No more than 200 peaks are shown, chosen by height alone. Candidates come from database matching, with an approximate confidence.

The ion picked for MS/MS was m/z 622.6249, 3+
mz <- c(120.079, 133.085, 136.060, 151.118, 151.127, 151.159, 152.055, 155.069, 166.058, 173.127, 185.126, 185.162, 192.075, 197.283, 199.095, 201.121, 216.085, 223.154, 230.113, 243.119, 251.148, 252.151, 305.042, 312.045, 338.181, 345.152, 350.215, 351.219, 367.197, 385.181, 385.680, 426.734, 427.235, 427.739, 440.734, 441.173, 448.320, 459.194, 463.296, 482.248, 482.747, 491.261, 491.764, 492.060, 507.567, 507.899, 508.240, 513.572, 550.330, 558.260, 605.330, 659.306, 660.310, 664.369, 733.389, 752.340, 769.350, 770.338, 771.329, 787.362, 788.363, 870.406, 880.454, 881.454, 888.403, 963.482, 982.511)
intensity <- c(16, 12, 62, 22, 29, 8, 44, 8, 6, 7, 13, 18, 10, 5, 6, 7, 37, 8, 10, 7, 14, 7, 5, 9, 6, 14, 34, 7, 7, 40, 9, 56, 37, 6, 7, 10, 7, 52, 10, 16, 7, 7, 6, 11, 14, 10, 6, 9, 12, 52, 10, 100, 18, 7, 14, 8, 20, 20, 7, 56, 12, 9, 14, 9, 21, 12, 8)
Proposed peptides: {"IVHLSNS[Phospho]FTQTVNC[Carbamidomethyl]R[Label:13C(6)15N(4)]": "probable"}
Elemental formula: C69[13C]6H123N20[15N]4O27PS; Theoretical neutral mass: 1864.8531 Da; Mass error: -0.1 ppm; Share of listed intensity explained: 57%; Cleavages seen: 11 of 14; Protein: Phosphatidylinositol 4-kinase type 2-beta (PI4K2B, Q8TCG2); Protein positions: 460-474; Organism: Homo sapiens; Neutral mass: 1864.853 Da
Interpreted peaks: 659.31 [y5], 787.36 [y6], 558.26 [y4], 459.19 [y3], 385.18 [y6-H2O(2+)], 350.22 [b3], 888.40 [y7], 770.34 [y6-NH3], 769.35 [y6-H2O], 660.31 [y5 isotope], 185.16 [a2], 120.08 [F immonium], 880.45 [b8-H3PO4], 251.15 [internal HL], 733.39 [b7-H3PO4], 345.15 [y2], 185.13 [y1], 550.33 [b5], 788.36 [y6 isotope], 463.30 [b4], 230.11 [internal TQ], 881.45 [b8-H3PO4 isotope], 385.68 [y6-H2O(2+) isotope], 870.41 [y7-H2O], 752.34 [b13-H2O(2+)], 223.15 [internal HL-CO], 173.13 [internal LS-CO], 201.12 [internal LS], 440.73 [b8-H3PO4(2+)], 664.37 [b6], 771.33 [y6-NH3 isotope], 367.20 [b7-H3PO4(2+)], 351.22 [b3 isotope], 338.18 [internal HLS]

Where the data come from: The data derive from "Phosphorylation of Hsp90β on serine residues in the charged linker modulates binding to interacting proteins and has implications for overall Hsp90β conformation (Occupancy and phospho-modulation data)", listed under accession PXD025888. The biological material was derived from Homo sapiens. The instrument was Orbitrap Fusion.